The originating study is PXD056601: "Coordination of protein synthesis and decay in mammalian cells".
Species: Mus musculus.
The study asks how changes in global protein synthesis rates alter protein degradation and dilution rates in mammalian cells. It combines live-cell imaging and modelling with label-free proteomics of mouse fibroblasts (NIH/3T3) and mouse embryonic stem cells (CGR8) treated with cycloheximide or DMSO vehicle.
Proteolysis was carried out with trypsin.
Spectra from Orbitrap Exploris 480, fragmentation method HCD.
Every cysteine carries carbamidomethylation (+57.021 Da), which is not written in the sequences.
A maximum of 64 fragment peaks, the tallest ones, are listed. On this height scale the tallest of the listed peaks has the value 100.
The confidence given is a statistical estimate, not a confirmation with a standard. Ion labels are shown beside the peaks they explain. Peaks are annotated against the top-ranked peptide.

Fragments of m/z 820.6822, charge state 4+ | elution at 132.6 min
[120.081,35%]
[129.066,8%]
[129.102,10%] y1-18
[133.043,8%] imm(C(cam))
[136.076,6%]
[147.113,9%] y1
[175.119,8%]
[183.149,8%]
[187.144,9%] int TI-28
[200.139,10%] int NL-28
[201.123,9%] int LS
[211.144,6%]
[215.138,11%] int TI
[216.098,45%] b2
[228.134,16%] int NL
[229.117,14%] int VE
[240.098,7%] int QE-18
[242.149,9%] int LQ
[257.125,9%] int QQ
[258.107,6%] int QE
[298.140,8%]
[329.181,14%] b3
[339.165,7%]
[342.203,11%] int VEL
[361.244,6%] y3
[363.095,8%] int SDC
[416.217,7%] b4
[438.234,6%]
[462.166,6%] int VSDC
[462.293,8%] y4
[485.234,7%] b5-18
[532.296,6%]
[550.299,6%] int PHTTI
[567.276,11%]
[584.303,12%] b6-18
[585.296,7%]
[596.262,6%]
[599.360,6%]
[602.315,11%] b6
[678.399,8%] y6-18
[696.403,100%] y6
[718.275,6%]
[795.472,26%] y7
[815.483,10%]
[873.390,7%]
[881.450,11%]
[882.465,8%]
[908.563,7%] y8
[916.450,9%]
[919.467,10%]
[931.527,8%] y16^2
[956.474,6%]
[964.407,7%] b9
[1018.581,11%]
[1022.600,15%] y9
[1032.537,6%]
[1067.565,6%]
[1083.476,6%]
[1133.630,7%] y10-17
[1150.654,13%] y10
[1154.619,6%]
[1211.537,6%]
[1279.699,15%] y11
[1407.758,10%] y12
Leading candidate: TNLSSVSDCVQQVVELLQEQNIVPHTTIK
Conf.: 90%
Chemical formula: C140H235N39O49S
Error: +5.5 ppm
Matched intensity: 67%
Bonds covered: 16 of 28
Residues whose order the peaks leave open: T1-N2, S5-V6, S7-C9, V10-V13, V14-L17, P24-H25, T27-I28